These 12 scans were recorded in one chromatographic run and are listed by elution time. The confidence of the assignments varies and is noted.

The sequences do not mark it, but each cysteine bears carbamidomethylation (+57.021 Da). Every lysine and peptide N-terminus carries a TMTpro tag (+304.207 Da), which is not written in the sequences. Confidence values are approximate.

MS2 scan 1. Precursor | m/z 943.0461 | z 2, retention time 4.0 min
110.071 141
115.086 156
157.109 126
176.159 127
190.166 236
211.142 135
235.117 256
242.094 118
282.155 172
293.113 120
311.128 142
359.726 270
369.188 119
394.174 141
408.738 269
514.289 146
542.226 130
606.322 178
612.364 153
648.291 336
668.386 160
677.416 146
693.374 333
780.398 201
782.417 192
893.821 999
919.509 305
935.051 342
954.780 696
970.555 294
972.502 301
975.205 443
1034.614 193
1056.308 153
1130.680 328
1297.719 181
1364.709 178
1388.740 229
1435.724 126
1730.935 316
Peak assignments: no assignments
Call: unknown

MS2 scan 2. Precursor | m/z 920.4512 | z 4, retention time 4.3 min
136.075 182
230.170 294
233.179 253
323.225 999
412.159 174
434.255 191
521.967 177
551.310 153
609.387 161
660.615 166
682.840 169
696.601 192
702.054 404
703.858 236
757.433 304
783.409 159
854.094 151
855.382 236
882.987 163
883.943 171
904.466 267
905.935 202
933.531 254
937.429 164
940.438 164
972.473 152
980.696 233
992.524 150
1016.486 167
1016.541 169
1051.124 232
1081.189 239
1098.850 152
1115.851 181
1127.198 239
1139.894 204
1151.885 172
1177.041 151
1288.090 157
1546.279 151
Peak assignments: no assignments
Call: no confident match

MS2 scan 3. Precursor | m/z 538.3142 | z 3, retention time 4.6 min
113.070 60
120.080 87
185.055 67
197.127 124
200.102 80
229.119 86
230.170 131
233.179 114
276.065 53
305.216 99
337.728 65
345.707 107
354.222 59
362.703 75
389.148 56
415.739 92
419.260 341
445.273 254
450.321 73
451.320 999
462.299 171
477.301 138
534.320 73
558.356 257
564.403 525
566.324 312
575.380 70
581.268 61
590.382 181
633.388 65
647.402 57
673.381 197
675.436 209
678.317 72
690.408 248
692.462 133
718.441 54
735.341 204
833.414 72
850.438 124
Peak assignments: no assignments
Call: none found

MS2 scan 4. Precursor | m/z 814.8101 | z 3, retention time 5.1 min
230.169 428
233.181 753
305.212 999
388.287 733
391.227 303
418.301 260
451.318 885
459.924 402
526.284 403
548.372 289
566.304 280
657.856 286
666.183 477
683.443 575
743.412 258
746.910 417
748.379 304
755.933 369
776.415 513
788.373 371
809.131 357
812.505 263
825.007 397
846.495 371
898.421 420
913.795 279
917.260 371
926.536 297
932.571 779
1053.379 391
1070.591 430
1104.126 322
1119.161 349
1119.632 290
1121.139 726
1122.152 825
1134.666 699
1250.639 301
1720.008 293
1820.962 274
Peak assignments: no assignments
Call: no reliable match

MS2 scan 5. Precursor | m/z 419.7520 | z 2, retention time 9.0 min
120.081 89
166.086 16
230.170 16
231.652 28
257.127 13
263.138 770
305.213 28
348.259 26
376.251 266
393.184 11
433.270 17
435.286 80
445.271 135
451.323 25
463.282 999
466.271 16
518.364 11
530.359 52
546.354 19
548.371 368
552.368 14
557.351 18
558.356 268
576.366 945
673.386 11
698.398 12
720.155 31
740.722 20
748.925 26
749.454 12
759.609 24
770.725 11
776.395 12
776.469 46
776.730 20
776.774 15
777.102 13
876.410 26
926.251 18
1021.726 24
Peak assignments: no assignments
Call: unassigned

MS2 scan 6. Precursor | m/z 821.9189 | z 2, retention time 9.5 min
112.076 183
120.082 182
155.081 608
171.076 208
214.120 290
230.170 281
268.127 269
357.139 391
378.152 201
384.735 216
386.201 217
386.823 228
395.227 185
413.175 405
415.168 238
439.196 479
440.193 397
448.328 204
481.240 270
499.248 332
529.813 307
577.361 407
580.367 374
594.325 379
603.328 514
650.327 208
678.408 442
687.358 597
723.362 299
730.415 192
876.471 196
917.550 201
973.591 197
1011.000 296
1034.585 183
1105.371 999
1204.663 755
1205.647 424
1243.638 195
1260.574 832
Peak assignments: no assignments
Call: unidentified

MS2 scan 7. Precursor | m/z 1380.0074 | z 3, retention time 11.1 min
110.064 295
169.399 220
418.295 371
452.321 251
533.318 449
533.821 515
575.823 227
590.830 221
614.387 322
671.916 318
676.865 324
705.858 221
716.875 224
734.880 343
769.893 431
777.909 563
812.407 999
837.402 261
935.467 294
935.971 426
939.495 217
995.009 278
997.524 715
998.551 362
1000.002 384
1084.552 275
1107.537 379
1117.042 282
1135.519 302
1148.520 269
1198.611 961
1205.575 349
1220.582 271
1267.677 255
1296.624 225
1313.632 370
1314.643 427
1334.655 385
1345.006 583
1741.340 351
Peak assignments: no assignments
Call: no confident match

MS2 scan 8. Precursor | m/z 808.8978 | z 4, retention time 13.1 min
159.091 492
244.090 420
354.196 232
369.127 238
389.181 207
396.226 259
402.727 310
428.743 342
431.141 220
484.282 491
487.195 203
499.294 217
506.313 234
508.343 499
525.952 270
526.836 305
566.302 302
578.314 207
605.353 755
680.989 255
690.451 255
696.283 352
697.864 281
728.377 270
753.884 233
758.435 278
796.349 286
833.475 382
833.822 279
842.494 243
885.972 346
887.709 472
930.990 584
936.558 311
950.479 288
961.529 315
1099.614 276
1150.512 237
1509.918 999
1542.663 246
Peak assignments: b3 = 605.353, y2 = 508.343, imm. W = 159.091, b5 = 833.475, b6 = 961.529
Call: SVNLDQWTQEQIQCMQEMGNGK (prob. 60%); or anything else (prob. 40%)

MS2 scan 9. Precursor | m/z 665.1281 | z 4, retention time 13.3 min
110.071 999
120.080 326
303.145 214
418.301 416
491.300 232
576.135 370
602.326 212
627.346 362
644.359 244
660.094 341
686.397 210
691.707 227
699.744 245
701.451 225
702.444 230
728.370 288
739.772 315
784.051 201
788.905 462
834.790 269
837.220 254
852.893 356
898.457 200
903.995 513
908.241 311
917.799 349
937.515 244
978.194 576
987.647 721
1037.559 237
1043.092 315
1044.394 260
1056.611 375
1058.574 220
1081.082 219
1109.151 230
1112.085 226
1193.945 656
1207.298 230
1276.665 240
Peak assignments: no assignments
Call: unassigned

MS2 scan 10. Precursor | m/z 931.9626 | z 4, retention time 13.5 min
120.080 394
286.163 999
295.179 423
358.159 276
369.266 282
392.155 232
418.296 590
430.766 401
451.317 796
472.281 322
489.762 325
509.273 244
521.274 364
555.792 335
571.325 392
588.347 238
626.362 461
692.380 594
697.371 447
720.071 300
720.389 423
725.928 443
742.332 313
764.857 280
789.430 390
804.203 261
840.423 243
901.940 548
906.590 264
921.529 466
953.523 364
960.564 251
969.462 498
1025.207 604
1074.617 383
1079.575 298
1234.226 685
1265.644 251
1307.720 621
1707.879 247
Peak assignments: no assignments
Call: none found

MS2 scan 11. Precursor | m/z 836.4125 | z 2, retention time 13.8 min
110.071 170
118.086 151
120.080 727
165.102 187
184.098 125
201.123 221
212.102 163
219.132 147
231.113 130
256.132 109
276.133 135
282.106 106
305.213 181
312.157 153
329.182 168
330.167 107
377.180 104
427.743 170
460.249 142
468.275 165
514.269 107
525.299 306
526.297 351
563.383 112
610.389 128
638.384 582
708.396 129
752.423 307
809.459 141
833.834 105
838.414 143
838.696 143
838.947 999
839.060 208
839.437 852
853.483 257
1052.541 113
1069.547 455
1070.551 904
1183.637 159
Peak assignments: no assignments
Call: none found

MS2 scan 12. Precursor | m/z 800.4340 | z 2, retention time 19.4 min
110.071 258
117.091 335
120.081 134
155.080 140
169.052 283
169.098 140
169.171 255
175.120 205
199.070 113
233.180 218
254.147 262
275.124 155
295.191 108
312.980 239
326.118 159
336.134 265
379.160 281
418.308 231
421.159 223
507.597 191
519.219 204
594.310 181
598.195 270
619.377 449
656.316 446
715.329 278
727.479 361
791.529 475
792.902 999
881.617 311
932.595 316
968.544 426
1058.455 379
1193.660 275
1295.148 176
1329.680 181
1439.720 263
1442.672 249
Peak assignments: no assignments
Call: unidentified

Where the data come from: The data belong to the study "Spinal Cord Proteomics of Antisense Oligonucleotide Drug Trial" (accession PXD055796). Derived from Homo sapiens. Recorded for this sample: run type: fraction series; material: spinal cord tissue; extract: high-pH reversed-phase peptide fraction; fraction: 86. For digestion, trypsin was used. MS instrument: Orbitrap Astral | fragmentation: HCD.